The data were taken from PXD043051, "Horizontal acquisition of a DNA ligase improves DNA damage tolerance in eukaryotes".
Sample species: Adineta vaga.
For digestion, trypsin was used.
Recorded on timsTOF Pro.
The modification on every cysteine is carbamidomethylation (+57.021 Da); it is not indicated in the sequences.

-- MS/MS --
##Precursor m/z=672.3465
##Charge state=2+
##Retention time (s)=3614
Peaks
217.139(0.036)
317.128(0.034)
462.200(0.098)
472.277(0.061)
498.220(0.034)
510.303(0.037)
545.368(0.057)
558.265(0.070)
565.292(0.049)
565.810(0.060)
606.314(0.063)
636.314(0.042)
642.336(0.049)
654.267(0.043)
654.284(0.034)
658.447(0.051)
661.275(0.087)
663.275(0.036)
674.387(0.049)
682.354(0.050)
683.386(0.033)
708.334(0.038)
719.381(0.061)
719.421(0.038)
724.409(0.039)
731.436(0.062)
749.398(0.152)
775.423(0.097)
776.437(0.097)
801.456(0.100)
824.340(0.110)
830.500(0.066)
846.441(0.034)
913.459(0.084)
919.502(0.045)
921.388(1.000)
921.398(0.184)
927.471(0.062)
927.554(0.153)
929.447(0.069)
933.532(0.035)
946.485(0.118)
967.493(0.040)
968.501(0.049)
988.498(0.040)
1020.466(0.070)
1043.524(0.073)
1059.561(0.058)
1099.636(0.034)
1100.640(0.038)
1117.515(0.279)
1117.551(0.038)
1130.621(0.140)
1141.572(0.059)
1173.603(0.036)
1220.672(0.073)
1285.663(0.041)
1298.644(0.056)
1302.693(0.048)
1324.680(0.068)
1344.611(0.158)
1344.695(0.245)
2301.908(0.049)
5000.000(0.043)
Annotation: y3+ at 498.220; y4+ at 661.275; y5+ at 824.340; y6+ at 921.388; y7+ at 1020.466; y8+ at 1117.515; b8-H2O+ at 988.498
Candidate: LLPVPYYCYR
Chance of being right: 0.99
Error: +3.0 ppm
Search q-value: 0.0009
Measured neutral mass: 1342.678 Da
Order taken from the database: C8-R10